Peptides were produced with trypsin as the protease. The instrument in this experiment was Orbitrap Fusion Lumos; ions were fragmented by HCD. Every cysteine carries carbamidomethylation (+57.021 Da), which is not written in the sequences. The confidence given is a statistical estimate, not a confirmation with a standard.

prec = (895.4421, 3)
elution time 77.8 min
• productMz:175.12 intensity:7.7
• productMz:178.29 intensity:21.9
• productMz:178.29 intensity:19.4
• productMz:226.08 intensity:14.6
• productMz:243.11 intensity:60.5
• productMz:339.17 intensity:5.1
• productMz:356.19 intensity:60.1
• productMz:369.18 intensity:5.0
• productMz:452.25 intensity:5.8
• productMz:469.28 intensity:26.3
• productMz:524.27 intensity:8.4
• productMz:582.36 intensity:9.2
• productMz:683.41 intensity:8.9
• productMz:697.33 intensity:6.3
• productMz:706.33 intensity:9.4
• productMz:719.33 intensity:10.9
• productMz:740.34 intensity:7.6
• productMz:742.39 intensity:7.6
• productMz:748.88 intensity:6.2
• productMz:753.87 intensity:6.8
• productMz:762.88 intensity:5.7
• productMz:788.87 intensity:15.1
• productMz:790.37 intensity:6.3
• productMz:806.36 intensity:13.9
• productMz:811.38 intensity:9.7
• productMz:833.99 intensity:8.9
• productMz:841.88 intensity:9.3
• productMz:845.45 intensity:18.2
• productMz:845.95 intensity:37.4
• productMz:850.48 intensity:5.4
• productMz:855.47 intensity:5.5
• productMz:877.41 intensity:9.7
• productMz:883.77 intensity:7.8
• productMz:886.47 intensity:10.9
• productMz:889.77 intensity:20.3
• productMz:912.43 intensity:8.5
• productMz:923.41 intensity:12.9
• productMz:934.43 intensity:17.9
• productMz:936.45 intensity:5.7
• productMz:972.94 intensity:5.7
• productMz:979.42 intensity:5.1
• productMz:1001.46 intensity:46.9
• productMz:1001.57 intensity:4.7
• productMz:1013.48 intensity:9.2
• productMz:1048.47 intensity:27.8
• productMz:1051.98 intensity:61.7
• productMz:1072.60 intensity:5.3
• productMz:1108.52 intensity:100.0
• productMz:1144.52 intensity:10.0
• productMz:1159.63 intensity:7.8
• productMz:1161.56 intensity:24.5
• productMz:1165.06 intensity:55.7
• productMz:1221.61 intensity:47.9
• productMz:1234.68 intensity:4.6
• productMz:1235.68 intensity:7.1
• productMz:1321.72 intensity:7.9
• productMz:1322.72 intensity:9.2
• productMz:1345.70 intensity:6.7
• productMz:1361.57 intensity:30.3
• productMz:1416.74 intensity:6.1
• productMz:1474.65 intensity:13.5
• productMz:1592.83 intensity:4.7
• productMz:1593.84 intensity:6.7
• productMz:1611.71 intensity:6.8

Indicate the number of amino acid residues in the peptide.
It has 24 residues.

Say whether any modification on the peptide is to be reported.
No, none to report.

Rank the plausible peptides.
NQLIITGVYAHIGCMTTATDAFMR
Confidence in the match: 99%

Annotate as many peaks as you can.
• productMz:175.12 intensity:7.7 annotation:y1
• productMz:178.29 intensity:21.9 annotation:?
• productMz:178.29 intensity:19.4 annotation:?
• productMz:226.08 intensity:14.6 annotation:b2-NH3
• productMz:243.11 intensity:60.5 annotation:b2
• productMz:339.17 intensity:5.1 annotation:b3-NH3
• productMz:356.19 intensity:60.1 annotation:b3
• productMz:369.18 intensity:5.0 annotation:?
• productMz:452.25 intensity:5.8 annotation:b4-NH3
• productMz:469.28 intensity:26.3 annotation:b4
• productMz:524.27 intensity:8.4 annotation:y4
• productMz:582.36 intensity:9.2 annotation:b5
• productMz:683.41 intensity:8.9 annotation:b6
• productMz:697.33 intensity:6.3 annotation:?
• productMz:706.33 intensity:9.4 annotation:?
• productMz:719.33 intensity:10.9 annotation:?
• productMz:740.34 intensity:7.6 annotation:y6
• productMz:742.39 intensity:7.6 annotation:?
• productMz:748.88 intensity:6.2 annotation:?
• productMz:753.87 intensity:6.8 annotation:?
• productMz:762.88 intensity:5.7 annotation:?
• productMz:788.87 intensity:15.1 annotation:?
• productMz:790.37 intensity:6.3 annotation:?
• productMz:806.36 intensity:13.9 annotation:y14^2
• productMz:811.38 intensity:9.7 annotation:y7
• productMz:833.99 intensity:8.9 annotation:?
• productMz:841.88 intensity:9.3 annotation:y15^2
• productMz:845.45 intensity:18.2 annotation:?
• productMz:845.95 intensity:37.4 annotation:?
• productMz:850.48 intensity:5.4 annotation:?
• productMz:855.47 intensity:5.5 annotation:?
• productMz:877.41 intensity:9.7 annotation:?
• productMz:883.77 intensity:7.8 annotation:?
• productMz:886.47 intensity:10.9 annotation:?
• productMz:889.77 intensity:20.3 annotation:p-NH3^3
• productMz:912.43 intensity:8.5 annotation:y8
• productMz:923.41 intensity:12.9 annotation:y16^2
• productMz:934.43 intensity:17.9 annotation:?
• productMz:936.45 intensity:5.7 annotation:?
• productMz:972.94 intensity:5.7 annotation:y17^2
• productMz:979.42 intensity:5.1 annotation:?
• productMz:1001.46 intensity:46.9 annotation:y18^2
• productMz:1001.57 intensity:4.7 annotation:?
• productMz:1013.48 intensity:9.2 annotation:y9
• productMz:1048.47 intensity:27.8 annotation:?
• productMz:1051.98 intensity:61.7 annotation:y19^2
• productMz:1072.60 intensity:5.3 annotation:?
• productMz:1108.52 intensity:100.0 annotation:y20^2
• productMz:1144.52 intensity:10.0 annotation:y10
• productMz:1159.63 intensity:7.8 annotation:?
• productMz:1161.56 intensity:24.5 annotation:?
• productMz:1165.06 intensity:55.7 annotation:y21^2
• productMz:1221.61 intensity:47.9 annotation:y22^2
• productMz:1234.68 intensity:4.6 annotation:?
• productMz:1235.68 intensity:7.1 annotation:?
• productMz:1321.72 intensity:7.9 annotation:?
• productMz:1322.72 intensity:9.2 annotation:?
• productMz:1345.70 intensity:6.7 annotation:?
• productMz:1361.57 intensity:30.3 annotation:y12
• productMz:1416.74 intensity:6.1 annotation:?
• productMz:1474.65 intensity:13.5 annotation:y13
• productMz:1592.83 intensity:4.7 annotation:?
• productMz:1593.84 intensity:6.7 annotation:?
• productMz:1611.71 intensity:6.8 annotation:y14
Likely co-fragmented peptide: IEKDWYTLM[Oxidation]NTIINGSASEADAAR [z=3] - 719.33 -> y7; 790.37 -> y8; 877.41 -> y9; 934.43 -> y10; 936.45 -> b7; 1048.47 -> y11; 1161.56 -> y12